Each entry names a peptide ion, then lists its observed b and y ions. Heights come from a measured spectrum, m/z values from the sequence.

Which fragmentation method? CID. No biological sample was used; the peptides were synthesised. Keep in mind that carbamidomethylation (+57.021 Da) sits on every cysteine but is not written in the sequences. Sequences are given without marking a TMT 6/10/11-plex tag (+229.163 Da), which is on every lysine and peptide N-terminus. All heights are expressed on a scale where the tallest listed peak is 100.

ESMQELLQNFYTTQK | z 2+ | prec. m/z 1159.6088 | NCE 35
  359.213 <8.0> = b1
  376.276 <16.0> = y1
  446.245 <12.0> = b2
  504.334 <14.0> = y2
  577.285 <16.0> = b3
  605.382 <25.0> = y3
  705.344 <37.0> = b4
  706.430 <46.0> = y4
  807.440 <5.0> = y11++
  834.386 <95.0> = b5
  869.493 <47.0> = y5
  871.470 <1.0> = y12++
  947.471 <100.0> = b6
  1016.561 <41.0> = y6
  1060.555 <79.0> = b7
  1130.604 <62.0> = y7
  1188.613 <51.0> = b8
  1258.663 <67.0> = y8
  1302.656 <32.0> = b9
  1371.747 <58.0> = y9
  1449.724 <30.0> = b10
  1484.831 <39.0> = y10
  1612.788 <20.0> = b11
  1613.874 <31.0> = y11
  1713.836 <10.0> = b12
  1741.932 <10.0> = y12
  1814.883 <3.0> = b13
  1872.973 <5.0> = y13
  1942.942 <9.0> = b14
  1960.005 <10.0> = y14

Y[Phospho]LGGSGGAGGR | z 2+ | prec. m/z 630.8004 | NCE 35
  232.140 <7.0> = y2
  281.141 <2.0> = y7++
  289.162 <21.0> = y3
  338.162 <2.0> = y9++
  360.199 <16.0> = y4
  417.220 <29.0> = y5
  473.200 <66.0> = b1
  474.242 <63.0> = y6
  561.274 <30.0> = y7
  586.284 <100.0> = b2
  618.295 <47.0> = y8
  643.305 <33.0> = b3
  675.317 <49.0> = y9
  700.327 <40.0> = b4
  787.359 <12.0> = b5
  788.401 <75.0> = y10
  844.380 <18.0> = b6
  901.402 <41.0> = b7
  972.439 <53.0> = b8
  1029.460 <22.0> = b9
  1086.482 <42.0> = b10

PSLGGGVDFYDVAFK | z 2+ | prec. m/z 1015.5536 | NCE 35
  376.276 <17.0> = y1
  414.255 <11.0> = b2
  523.344 <28.0> = y2
  527.339 <15.0> = b3
  584.361 <11.0> = b4
  594.381 <28.0> = y3
  641.382 <10.0> = b5
  693.450 <83.0> = y4
  695.366 <1.0> = y10++
  698.403 <13.0> = b6
  797.472 <19.0> = b7
  808.477 <13.0> = y5
  808.930 <4.0> = y13++
  912.499 <100.0> = b8
  971.540 <13.0> = y6
  1059.567 <14.0> = b9
  1118.608 <71.0> = y7
  1222.631 <10.0> = b10
  1233.635 <21.0> = y8
  1332.704 <3.0> = y9
  1337.657 <82.0> = b11
  1389.725 <8.0> = y10
  1436.726 <15.0> = b12
  1446.747 <9.0> = y11
  1503.768 <27.0> = y12
  1507.763 <23.0> = b13
  1616.852 <6.0> = y13
  1654.831 <12.0> = b14
  1703.884 <4.0> = y14

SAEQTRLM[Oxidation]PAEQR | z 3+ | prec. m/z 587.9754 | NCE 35
  303.178 <46.1> = y2
  517.282 <7.7> = b3
  581.808 <7.7> = b8++
  600.310 <7.7> = y5
  623.322 <7.7> = y10++
  665.853 <7.7> = b10++
  730.374 <100.0> = b11++
  794.404 <15.4> = b12++

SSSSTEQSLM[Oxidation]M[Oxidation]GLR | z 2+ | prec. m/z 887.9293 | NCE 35
  808.389 <100.0> = b6
  839.411 <33.3> = y7
  936.447 <66.7> = b7
  967.470 <33.3> = y8
  1136.563 <66.7> = b9

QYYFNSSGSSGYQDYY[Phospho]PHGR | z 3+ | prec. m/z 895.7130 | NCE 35
  355.145 <3.0> = y5++
  358.229 <5.0> = b1
  369.199 <5.0> = y3
  436.676 <2.0> = y6++
  466.252 <100.0> = y4
  494.190 <3.0> = y7++
  521.292 <10.0> = b2
  558.219 <7.0> = y8++
  639.751 <4.0> = y9++
  668.261 <13.0> = y10++
  684.355 <39.0> = b3
  709.282 <60.0> = y5
  711.777 <16.0> = y11++
  755.293 <11.0> = y12++
  783.804 <15.0> = y13++
  827.320 <13.0> = y14++
  831.424 <56.0> = b4
  870.836 <39.0> = y15++
  872.345 <33.0> = y6
  927.858 <11.0> = y16++
  945.467 <33.0> = b5
  987.372 <13.0> = y7
  1001.392 <9.0> = y17++
  1032.499 <20.0> = b6
  1082.923 <3.0> = y18++
  1115.431 <17.0> = y8
  1119.531 <24.0> = b7
  1164.455 <4.0> = y19++
  1176.552 <20.0> = b8
  1227.499 <22.0> = b18++
  1256.010 <15.0> = b19++
  1263.584 <27.0> = b9
  1278.494 <5.0> = y9
  1335.515 <12.0> = y10
  1350.616 <15.0> = b10
  1407.638 <4.0> = b11
  1422.547 <5.0> = y11
  1509.579 <1.0> = y12
  1566.601 <3.0> = y13
  1570.701 <8.0> = b12
  1653.633 <3.0> = y14
  1698.760 <2.0> = b13

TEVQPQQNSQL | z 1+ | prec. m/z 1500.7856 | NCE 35
  460.260 <13.0> = b2
  559.329 <19.0> = b3
  589.294 <2.0> = y5
  687.387 <100.0> = b4
  717.353 <1.0> = y6
  784.440 <3.0> = b5
  814.405 <50.0> = y7
  912.499 <24.0> = b6
  942.464 <6.0> = y8
  1040.557 <34.0> = b7
  1041.532 <4.0> = y9
  1154.600 <40.0> = b8
  1170.575 <2.0> = y10
  1241.632 <26.0> = b9
  1369.691 <64.0> = b10

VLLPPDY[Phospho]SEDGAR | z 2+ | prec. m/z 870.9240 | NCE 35
  303.178 <11.0> = y3
  329.239 <17.0> = b1
  418.204 <3.0> = y4
  442.323 <43.0> = b2
  555.407 <85.0> = b3
  593.724 <2.0> = y10++
  634.279 <1.0> = y6
  652.460 <2.0> = b4
  706.808 <2.0> = y12++
  877.309 <6.0> = y7
  992.336 <7.0> = y8
  1089.388 <9.0> = y9
  1107.569 <1.0> = b7
  1186.441 <100.0> = y10
  1299.525 <9.0> = y11
  1323.644 <2.0> = b9
  1412.609 <8.0> = y12
  1438.670 <12.0> = b10
  1566.729 <2.0> = b12

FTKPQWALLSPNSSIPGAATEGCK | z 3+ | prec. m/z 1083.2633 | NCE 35
  376.276 <2.0> = y1
  418.276 <1.0> = b3++
  560.287 <14.0> = y9++
  593.328 <5.0> = y3
  616.829 <2.0> = y10++
  623.871 <3.0> = b6++
  659.390 <11.0> = b7++
  660.345 <1.0> = y11++
  715.932 <22.0> = b8++
  722.370 <2.0> = y4
  772.474 <24.0> = b9++
  809.409 <12.0> = y14++
  815.990 <27.0> = b10++
  823.418 <6.0> = y5
  835.544 <5.0> = b3
  852.925 <5.0> = y15++
  864.516 <1.0> = b11++
  894.455 <7.0> = y6
  909.467 <1.0> = y16++
  921.538 <6.0> = b12++
  932.597 <1.0> = b4
  965.492 <13.0> = y7
  966.009 <5.0> = y17++
  1001.527 <2.0> = y18++
  1008.570 <22.0> = b14++
  1022.514 <4.0> = y8
  1060.656 <3.0> = b5
  1065.112 <41.0> = b15++
  1113.638 <2.0> = b16++
  1119.567 <100.0> = y9
  1142.149 <1.0> = b17++
  1158.596 <1.0> = y20++
  1177.667 <5.0> = b18++
  1207.123 <3.0> = y21++
  1213.186 <2.0> = b19++
  1232.651 <3.0> = y10
  1246.735 <1.0> = b6
  1263.710 <3.0> = b20++
  1317.772 <3.0> = b7
  1319.683 <4.0> = y11
  1328.231 <6.0> = b21++
  1356.742 <1.0> = b22++
  1406.715 <3.0> = y12
  1430.856 <4.0> = b8
  1436.757 <2.0> = b23++
  1520.758 <2.0> = y13
  1543.940 <8.0> = b9
  1617.810 <18.0> = y14
  1630.972 <10.0> = b10
  1704.842 <10.0> = y15
  1817.927 <2.0> = y16

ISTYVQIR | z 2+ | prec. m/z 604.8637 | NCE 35
  175.119 <7.0> = y1
  288.203 <4.0> = y2
  343.254 <28.0> = b1
  416.262 <4.0> = y3
  430.286 <11.0> = b2
  515.330 <7.0> = y4
  531.334 <15.0> = b3
  678.393 <12.0> = y5
  694.397 <62.0> = b4
  779.441 <17.0> = y6
  793.466 <48.0> = b5
  866.473 <100.0> = y7
  921.524 <62.0> = b6
  1034.608 <23.0> = b7

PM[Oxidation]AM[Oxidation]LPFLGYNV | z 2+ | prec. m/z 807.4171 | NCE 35
  232.129 <3.1> = y2
  395.193 <6.2> = y3
  452.214 <20.3> = y4
  474.258 <3.1> = b2
  545.295 <3.1> = b3
  565.298 <31.2> = y5
  692.331 <100.0> = b4
  712.366 <3.1> = y6
  902.468 <3.1> = b6
  922.503 <6.2> = y8
  1049.536 <75.0> = b7
  1140.576 <1.6> = y10
  1162.620 <67.2> = b8
  1219.642 <23.4> = b9
  1382.705 <25.0> = b10